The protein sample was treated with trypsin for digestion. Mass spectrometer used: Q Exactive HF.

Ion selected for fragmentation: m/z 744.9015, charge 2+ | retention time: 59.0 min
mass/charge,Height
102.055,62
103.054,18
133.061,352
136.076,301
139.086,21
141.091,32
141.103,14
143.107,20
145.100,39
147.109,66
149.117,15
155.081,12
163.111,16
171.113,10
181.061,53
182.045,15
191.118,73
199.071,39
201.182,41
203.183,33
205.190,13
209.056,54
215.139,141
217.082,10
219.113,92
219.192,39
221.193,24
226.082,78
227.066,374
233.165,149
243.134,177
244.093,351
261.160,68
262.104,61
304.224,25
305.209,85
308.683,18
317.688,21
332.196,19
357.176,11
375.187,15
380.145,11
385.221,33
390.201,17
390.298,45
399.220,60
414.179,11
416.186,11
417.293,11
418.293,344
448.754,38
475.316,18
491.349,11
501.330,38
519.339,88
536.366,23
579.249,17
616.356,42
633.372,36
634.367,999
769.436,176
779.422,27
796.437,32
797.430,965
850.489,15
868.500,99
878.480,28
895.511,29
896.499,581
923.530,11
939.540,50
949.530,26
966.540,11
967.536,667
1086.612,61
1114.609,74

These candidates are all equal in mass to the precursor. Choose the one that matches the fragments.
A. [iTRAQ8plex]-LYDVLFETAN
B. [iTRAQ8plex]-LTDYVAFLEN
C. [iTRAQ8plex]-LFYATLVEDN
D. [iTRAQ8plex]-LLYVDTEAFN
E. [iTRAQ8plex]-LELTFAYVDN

Pick B, [iTRAQ8plex]-LTDYVAFLEN. b and y ion matches: 2 for A, 10 for B, 2 for C, 2 for D and 2 for E.

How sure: probable
Peaks accounted for: b3 at 634.367, b4 at 797.430, b6 at 967.536, b5 at 896.499, y1 at 133.061, y2-H2O at 244.093, b1 at 418.293, Imm-Y at 136.076, internal LE at 243.134, a4 at 769.436, internal FL-CO at 233.165, internal LE-CO at 215.139, a5 at 868.500, internal AF at 219.113, b2 at 519.339, tag ion at 305.209, b7 at 1114.609, internal AF-CO at 191.118, internal FL at 261.160, Imm-E at 102.055, a7 at 1086.612, y2 at 262.104, a6 at 939.540, a1 at 390.298, b3-H2O at 616.356, internal TD-H2O at 199.071, b2-H2O at 501.330, b5-H2O at 878.480, b4-H2O at 779.422, b6-H2O at 949.530, internal AFL at 332.196, internal FLE at 390.201, y3 at 375.187, y3-H2O at 357.176, internal TDY at 380.145, a2 at 491.349, internal TD at 217.082, internal VA at 171.113